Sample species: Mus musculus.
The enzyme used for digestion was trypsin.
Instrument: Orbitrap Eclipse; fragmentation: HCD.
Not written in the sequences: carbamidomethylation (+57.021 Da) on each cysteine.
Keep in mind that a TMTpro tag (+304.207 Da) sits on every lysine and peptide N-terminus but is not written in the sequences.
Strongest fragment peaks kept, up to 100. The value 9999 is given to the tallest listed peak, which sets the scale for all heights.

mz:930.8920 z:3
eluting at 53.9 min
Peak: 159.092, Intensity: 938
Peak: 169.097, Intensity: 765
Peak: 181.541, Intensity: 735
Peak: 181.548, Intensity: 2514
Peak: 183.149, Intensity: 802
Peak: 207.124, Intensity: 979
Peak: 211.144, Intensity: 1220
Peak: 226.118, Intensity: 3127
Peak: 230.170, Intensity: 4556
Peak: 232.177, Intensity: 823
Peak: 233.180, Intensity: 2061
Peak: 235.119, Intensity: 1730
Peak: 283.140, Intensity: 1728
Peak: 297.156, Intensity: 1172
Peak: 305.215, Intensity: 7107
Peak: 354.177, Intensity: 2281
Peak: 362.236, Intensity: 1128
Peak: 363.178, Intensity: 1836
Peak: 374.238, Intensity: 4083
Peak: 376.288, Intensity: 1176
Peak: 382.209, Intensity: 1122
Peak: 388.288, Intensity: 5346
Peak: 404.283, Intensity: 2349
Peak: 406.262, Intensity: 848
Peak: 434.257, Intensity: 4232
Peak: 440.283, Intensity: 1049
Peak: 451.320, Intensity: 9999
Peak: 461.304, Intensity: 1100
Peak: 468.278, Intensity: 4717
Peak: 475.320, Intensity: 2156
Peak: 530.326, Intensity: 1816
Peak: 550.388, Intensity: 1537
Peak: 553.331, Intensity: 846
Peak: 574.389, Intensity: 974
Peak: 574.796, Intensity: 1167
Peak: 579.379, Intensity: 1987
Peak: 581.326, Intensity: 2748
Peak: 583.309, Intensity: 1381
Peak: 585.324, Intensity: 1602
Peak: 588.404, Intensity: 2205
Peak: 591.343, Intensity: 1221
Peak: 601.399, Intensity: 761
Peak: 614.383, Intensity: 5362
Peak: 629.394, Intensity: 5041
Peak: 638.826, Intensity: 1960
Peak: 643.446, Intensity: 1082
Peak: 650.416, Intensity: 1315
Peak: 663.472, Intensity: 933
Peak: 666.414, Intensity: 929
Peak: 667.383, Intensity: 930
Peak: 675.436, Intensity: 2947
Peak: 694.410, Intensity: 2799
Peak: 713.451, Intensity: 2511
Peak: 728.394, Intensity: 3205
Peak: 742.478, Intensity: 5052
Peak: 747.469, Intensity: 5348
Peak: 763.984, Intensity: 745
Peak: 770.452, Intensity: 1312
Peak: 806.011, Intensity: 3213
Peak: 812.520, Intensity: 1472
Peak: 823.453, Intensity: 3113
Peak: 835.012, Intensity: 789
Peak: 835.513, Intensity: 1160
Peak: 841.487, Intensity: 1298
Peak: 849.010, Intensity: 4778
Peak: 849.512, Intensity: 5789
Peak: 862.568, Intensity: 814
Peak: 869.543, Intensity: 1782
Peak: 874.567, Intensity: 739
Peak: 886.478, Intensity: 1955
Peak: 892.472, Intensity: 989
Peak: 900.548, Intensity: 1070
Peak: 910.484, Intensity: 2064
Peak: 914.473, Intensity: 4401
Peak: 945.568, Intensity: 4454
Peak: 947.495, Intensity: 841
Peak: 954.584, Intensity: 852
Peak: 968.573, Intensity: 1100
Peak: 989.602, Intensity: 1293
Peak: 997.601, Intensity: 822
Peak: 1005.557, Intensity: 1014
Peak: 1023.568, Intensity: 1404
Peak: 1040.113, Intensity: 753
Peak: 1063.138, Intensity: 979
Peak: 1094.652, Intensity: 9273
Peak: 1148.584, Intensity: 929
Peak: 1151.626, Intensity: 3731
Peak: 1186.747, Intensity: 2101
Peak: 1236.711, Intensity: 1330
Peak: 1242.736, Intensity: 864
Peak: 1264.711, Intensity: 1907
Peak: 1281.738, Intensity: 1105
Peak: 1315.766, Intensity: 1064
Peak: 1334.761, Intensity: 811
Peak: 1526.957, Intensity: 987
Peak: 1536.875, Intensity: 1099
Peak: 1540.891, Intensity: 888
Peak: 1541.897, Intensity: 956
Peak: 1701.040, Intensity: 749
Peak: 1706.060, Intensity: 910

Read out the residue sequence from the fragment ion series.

The precursor at m/z 930.8920, charge 3+, has a neutral mass of 2789.654 Da.

Here is the y series, read from the C-terminus and starting from water plus a proton (19.018):
y1 451.320: +432.302 = K(+304.21)
y2 614.383: +163.063 = Y
y3 713.451: +99.068 = V
y4 812.520: +99.069 = V
y6 997.601: +185.081 = possibly A + N, or G + Q (order not shown)
y7 1094.652: +97.051 = P
y8 1526.957: +432.305 = K(+304.21)
What is left from the last y ion to MH+: 1263.70 = a gap, not read here

b ladder, starting at 1.007 for a proton, read from the N-terminus:
b1 434.257: +433.250 = E with the terminal +304.21
b2 581.326: +147.069 = F
b3 694.410: +113.084 = L/I
b4 823.453: +129.043 = E
b5 910.484: +87.031 = S
b6 1023.568: +113.084 = L/I
b7 1151.626: +128.058 = Q
b8 1264.711: +113.085 = L/I

These steps get as far as EFLESLQLKP[gap 185.081]VVYK, leaving the gaps open. Read L as L or I.

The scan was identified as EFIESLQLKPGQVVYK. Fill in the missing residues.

185.081: GQ, 185.080 by calculation
Its calculated mass is 2789.651 Da, and the precursor gives 2789.654.

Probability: 0.99
Peak assignments:
283.140  internal PGQ
305.215  intact tag
382.209  internal PGQV
406.262  a1
434.257  b1
451.320  y1
553.331  a2
581.326  b2
614.383  y2
643.446  internal LKP
666.414  a3
694.410  b3
713.451  y3
763.984  y8^2+
812.520  y4
823.453  b4
849.010  b9^2+
849.512  b9^2+ isotope
892.472  b5-18
910.484  b5
997.601  y6
1005.557  b6-18
1023.568  b6
1094.652  y7
1151.626  b7
1236.711  a8
1264.711  b8
1526.957  y8